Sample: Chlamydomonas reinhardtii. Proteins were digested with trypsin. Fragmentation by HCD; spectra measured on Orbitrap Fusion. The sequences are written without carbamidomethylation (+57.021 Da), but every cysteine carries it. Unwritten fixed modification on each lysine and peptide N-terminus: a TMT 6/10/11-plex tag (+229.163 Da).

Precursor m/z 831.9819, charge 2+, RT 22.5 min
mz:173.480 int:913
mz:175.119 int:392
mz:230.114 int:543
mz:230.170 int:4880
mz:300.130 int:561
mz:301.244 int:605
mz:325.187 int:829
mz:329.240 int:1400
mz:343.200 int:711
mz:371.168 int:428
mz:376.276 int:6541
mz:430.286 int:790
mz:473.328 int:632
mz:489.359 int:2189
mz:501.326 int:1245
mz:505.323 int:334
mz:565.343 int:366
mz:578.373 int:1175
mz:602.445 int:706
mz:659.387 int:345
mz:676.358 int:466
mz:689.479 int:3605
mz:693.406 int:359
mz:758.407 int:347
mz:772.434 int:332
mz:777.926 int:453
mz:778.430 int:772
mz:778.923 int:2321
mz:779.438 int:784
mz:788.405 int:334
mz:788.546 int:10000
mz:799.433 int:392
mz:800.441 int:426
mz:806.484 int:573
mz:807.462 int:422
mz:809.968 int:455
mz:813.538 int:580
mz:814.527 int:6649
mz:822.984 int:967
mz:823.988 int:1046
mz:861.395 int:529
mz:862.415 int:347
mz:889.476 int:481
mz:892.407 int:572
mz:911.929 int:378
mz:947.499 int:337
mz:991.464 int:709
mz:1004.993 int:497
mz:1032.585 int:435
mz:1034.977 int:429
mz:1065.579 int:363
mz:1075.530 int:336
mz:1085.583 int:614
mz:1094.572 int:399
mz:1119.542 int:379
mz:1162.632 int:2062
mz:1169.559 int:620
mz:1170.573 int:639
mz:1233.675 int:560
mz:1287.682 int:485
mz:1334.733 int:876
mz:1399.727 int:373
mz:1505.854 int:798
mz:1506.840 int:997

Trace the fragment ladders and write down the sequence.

The precursor at m/z 831.9819 with charge 2+ has a neutral mass of 1661.949 Da.

With water plus a proton (19.018) as the starting point, the y ladder from the C-terminus reads:
y1 376.276: +357.258 = K(+229.16)
y3 578.373: +202.097 = a gap that fits A + M, or T + T (order open)
y4 693.406: +115.033 = D
y5 806.484: +113.078 = L/I
y7 1065.579: +259.095 = a gap that fits C(+57.02) + V, or M + Q (order open)
y8 1162.632: +97.053 = P
y9 1233.675: +71.043 = A
y10 1334.733: +101.058 = T
Taking the last y ion from MH+ leaves 328.22 = V with the terminal +229.16

b ions in order from the N-terminus, measured from a proton (1.007):
b1 329.240: +328.233 = V with the terminal +229.16
b2 430.286: +101.046 = T
b3 501.326: +71.040 = A
b5 758.407: +257.081 = a gap that fits C(+57.02) + P (order open)
b 1085.583: +327.176 = a gap (residues unknown)
b 1287.682: +202.099 = a mass that would fit T + T
Last b ion to whole peptide (MH+, less water): 357.26 = K(+229.16)

Given the precursor mass, the b ion at 758.407 and the y ion at 1065.579 break bonds that are 160.02 apart: C(+57.02)
Given the precursor mass, the b ion at 758.407 and the y ion at 806.484 break bonds that are 99.07 apart: V

These singly charged ions give only part of the sequence: VTAPCVLD[202.099 Da]K. L is written for L/I.

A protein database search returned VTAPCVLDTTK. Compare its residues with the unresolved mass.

Gap 202.099 -> TT (202.095)
Total: 1661.943 Da calculated, 1661.949 Da from the precursor.

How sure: secure
Fragment matches:
m/z 376.276: y1
m/z 230.170: tag ion
m/z 1162.632: y8
m/z 329.240: b1
m/z 501.326: b3
m/z 578.373: y3
m/z 822.984: precursor-H2O++
m/z 1334.733: y10
m/z 430.286: b2
m/z 473.328: a3
m/z 1085.583: b8
m/z 301.244: a1
m/z 806.484: y5
m/z 1233.675: y9
m/z 1287.682: b10
m/z 1065.579: y7
m/z 693.406: y4
m/z 758.407: b5